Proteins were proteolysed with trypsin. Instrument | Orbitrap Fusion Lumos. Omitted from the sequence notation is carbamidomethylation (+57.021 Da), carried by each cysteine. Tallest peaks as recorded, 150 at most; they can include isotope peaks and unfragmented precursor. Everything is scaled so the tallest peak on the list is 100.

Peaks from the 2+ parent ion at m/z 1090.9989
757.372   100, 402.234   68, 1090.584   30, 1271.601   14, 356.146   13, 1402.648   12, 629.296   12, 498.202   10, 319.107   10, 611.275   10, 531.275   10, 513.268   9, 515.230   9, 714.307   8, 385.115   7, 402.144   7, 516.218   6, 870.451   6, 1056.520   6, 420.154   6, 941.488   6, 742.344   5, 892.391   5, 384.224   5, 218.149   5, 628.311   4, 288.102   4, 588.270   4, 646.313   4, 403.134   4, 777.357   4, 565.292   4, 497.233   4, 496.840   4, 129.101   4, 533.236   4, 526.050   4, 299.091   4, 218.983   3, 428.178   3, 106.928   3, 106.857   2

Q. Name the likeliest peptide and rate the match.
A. NGM(+15.99)TVLM(+15.99)MGSADALPEEPSAK [85%]; alternatively NGM(+15.99)TLVM(+15.99)MGSADALPEEPSAK [10%]
Two adjacent residues could be the other way round.

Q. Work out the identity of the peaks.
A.
y7+	757.372
y4+	402.234
y13+	1271.601
internal-PEE	356.146
y14+	1402.648
b3+	319.107
y5+	531.275
y5-H2O+	513.268
b4-H2O+	402.144
y8+	870.451
y10+	1056.520
b4+	420.154
y9+	941.488
y4-H2O+	384.224
y2+	218.149
y1-H2O+	129.101

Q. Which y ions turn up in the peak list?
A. y2, y4, y5, y7, y8, y9, y10, y13 and y14.

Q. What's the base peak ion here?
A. Identity of m/z 757.372: y7+ - the last 7 residues (PEEPSAK), charge 1+.

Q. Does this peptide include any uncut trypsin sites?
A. No.

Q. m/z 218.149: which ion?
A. That's y2+ at m/z 218.149, in other words the last 2 residues (AK), charge 1+.